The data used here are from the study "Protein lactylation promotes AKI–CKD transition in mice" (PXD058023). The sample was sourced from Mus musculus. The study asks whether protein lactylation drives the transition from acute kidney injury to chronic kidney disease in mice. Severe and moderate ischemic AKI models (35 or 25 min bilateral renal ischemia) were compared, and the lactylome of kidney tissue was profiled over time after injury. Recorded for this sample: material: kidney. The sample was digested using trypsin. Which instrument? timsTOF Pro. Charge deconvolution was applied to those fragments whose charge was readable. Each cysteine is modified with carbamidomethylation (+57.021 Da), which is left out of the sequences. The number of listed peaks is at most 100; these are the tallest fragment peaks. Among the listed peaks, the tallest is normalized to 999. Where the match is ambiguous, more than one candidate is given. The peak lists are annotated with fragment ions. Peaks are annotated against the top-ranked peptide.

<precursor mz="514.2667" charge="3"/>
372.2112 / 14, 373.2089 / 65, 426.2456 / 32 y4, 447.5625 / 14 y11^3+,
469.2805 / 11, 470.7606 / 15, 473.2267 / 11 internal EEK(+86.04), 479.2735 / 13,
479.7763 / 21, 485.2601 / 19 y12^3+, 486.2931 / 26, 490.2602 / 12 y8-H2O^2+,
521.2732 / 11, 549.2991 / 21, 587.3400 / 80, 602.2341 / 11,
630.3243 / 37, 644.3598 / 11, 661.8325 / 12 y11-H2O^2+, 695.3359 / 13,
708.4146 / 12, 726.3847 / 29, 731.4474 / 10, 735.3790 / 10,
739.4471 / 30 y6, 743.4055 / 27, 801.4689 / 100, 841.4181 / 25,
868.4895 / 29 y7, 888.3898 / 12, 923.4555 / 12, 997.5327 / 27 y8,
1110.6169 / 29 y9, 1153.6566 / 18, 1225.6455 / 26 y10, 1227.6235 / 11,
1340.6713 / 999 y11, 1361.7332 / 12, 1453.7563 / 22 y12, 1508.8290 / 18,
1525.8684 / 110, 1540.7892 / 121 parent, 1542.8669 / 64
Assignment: SIDDLEEK(+86.04)VAHAK
Confidence in the match: fairly high
Mods: hydroxyisobutyrylation on K8; Elemental formula: C66H109N17O25; Bond coverage: 8 of 12; Precursor neutral mass: 1539.778 Da; Stretches of unproven order: K8-V9, A10-K13